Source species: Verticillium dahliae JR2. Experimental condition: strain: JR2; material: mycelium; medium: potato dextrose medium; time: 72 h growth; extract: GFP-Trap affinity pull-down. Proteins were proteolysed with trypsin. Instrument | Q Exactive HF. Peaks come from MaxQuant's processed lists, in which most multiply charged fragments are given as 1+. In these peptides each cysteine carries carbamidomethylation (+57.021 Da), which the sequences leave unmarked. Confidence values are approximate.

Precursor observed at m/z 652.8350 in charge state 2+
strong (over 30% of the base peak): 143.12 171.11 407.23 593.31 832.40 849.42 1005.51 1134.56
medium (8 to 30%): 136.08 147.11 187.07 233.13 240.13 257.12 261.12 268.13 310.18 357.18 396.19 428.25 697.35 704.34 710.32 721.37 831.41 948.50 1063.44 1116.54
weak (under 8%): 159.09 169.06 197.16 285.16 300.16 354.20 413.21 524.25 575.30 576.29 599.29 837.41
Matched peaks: 147.11 = y_1, 310.18 = y_2, 407.23 = y_3, 593.31 = y_4, 721.37 = y_5, 849.42 = y_6, 948.50 = y_7, 1005.51 = y_8, 1134.56 = y_9, 171.11 = b_2, 300.16 = b_3, 357.18 = b_4, 575.30 = y_4-18, 704.34 = y_5-17, 832.40 = y_6-17, 1116.54 = y_9-18, 143.12 = a_2, 169.06 = internal-EG-18, 187.07 = internal-EG, 233.13 = internal-PY-28, 257.12 = internal-QQ, 261.12 = internal-PY, 285.16 = internal-GVQ, 413.21 = internal-GVQQ, 136.08 = imm(Y), 159.09 = imm(W)
Proposed peptides: {"GIEGVQQWPYK": 0.99}
Explained intensity: 84%
Cleavages seen: 9 of 10
Protein match: T-complex protein 1 subunit gamma (BJF96_g6228, A0A2J8FCX8)
Location: 428-438
Taxon: Verticillium dahliae
Observed mass: 1303.655 Da